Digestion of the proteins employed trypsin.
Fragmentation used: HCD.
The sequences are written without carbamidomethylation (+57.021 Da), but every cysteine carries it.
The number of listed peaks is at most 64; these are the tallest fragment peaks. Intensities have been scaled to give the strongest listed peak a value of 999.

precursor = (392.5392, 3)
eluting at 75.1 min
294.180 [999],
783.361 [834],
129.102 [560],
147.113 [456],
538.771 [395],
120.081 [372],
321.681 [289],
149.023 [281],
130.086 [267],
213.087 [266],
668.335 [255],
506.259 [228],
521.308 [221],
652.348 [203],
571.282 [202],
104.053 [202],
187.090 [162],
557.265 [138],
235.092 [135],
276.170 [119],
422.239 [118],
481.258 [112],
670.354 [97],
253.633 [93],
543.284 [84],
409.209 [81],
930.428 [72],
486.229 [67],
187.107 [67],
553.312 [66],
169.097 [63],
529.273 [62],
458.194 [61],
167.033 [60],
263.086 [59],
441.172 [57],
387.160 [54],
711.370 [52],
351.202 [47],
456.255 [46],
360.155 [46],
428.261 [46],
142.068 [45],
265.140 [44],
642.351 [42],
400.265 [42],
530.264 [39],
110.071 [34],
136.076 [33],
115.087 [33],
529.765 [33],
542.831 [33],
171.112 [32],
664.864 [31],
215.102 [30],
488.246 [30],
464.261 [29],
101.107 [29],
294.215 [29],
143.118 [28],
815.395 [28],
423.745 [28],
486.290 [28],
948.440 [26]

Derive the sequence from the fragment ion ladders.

The precursor m/z of 392.5392 at charge 3+ translates to a neutral mass of 1174.596 Da.

Beginning at water plus a proton (19.018), read the y ions from the C-terminus:
y1 147.113: +128.095 = K
y2 294.180: +147.067 = F
y3 409.209: +115.029 = D
y4 506.259: +97.050 = P
Step from the final y ion to the whole peptide (MH+): 669.34 = an unread stretch

b series, N-terminal residue first, counted from a proton (1.007):
b2 215.102: +214.095 = a gap that could be D + V
b4 486.229: +271.127 = a gap that could be D + R
b5 557.265: +71.036 = A
b6 670.354: +113.089 = L/I

So far the sequence reads <214.095><271.127>ALPDFK, with masses in place of the unread parts. I and L are not distinguished.

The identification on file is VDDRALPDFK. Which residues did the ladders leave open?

VD accounts for the 214.095 gap (calc. 214.095).
DR accounts for the 271.127 gap (calc. 271.128).
Whole peptide: calculated 1174.598 Da, measured 1174.596.

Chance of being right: 99%
Assigned peaks:
mz,ion
101.11,immonium K
120.08,immonium F
129.10,y1-H2O+
130.09,y1-NH3+
147.11,y1+
187.11,a2+
213.09,int PD
215.10,b2+
253.63,y4++
276.17,y2-H2O+
294.18,y2+
360.16,int PDF
387.16,int DDR
409.21,y3+
423.75,y7++
456.26,int DRAL
481.26,y8++
486.23,b4+
488.25,y4-H2O+
506.26,y4+
529.27,a5+
529.77,y9-H2O++
530.26,y9-H2O++ isotope
538.77,y9++
557.27,b5+
670.35,b6+